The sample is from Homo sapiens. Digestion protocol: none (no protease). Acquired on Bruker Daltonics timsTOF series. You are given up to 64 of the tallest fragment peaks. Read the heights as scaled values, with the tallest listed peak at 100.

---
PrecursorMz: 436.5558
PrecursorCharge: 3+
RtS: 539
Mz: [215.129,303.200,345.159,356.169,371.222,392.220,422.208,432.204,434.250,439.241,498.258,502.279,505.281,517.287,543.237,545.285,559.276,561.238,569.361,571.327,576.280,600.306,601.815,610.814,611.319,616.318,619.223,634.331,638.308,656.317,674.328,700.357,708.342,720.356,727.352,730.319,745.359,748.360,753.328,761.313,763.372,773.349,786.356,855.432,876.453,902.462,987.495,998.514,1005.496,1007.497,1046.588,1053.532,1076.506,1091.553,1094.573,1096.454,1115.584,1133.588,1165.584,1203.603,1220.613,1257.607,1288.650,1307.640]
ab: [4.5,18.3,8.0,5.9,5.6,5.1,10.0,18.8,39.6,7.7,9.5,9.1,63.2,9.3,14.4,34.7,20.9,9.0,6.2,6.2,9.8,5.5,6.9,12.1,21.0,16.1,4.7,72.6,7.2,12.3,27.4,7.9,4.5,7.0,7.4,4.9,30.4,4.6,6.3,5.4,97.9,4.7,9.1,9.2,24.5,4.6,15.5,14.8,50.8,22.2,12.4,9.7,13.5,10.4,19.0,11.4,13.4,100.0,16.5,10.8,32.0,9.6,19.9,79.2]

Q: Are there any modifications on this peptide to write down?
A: None.

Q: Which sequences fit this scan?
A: SSKEIEEAMKR (near certain)

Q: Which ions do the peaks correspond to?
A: y(3) +MKR 434.250, y(4) +A 505.281, y(5) +E 634.331, y(6) +E 763.372, y(7) +I 876.453, y(8) +E 1005.496, y(9) +K 1133.588, y(10) +S 1220.613, y(10) 2+ 610.814, b(4) 432.204, b(5) +I 545.285, b(6) +E 674.328, y(5)-H2O 616.318, y(6)-H2O 745.359, y(8)-H2O 987.495, y(9)-H2O 1115.584, y(10)-NH3 1203.603, y(10)-H2O 2+ 601.815, b(6)-H2O 656.317, b(7)-NH3 786.356, a(5) 517.287, precursor 1307.640, int(KEI) 371.222

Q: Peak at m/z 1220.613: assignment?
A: The peak at m/z 1220.613 belongs to y(10), i.e. the last 10 residues (SKEIEEAMKR), charge 1+.

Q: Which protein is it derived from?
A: Serine/arginine-rich splicing factor 11 (SRSF11, Q05519), residues 215 to 225.